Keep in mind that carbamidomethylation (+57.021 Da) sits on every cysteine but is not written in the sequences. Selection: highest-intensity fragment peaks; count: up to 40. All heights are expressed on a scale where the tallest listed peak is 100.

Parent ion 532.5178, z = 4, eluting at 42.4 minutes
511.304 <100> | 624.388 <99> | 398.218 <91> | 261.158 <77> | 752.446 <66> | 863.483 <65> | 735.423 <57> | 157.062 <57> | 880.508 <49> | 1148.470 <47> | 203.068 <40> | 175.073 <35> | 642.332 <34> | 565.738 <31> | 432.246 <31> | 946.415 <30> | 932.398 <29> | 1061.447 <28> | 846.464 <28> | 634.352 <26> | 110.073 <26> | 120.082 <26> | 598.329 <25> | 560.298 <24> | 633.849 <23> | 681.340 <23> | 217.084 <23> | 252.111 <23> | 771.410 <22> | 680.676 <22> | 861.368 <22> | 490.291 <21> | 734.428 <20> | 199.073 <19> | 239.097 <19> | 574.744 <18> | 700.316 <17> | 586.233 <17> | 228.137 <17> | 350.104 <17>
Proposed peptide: SDM[Oxidation]VHFQASEVQQLLHNK
Confidence: very strong, 99%
Mass error: +9.7 ppm; Backbone bonds with an ion: 14 of 17; Source protein: PC-esterase domain-containing protein 1A (PCED1A, Q9H1Q7); Species: Homo sapiens
Explained peaks: 261.16 is y2 +NK; 398.22 is y3 +H; 511.30 is y4 +L; 624.39 is y5 +L; 752.45 is y6 +Q; 880.51 is y7 +Q; 490.29 is y8^2 +V; 598.33 is y10^2 +SE; 633.85 is y11^2 +A; 771.41 is y13^2 +FQ; 560.30 is y14^3 +H; 642.33 is y16^3 +M[Oxidation]V; 680.68 is y17^3 +D; 203.07 is b2 +SD; 350.10 is b3 +M[Oxidation]; 586.23 is b5 +VH; 861.37 is b7 +FQ; 932.40 is b8 +A; 1148.47 is b10 +SE; 574.74 is b10^2; 735.42 is y6-NH3; 863.48 is y7-NH3; 432.25 is y7-NH3^2; 565.74 is b10-H2O^2; 175.07 is a2; 199.07 is int. SE-H2O; 217.08 is int. SE; 228.14 is int. VQ; 252.11 is int. HN; 110.07 is Imm-H; 120.08 is Imm-F; 634.35 is y11^2 M+1

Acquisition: The material is from Homo sapiens. The digest was prepared with trypsin. The technique used to fragment the peptides was HCD.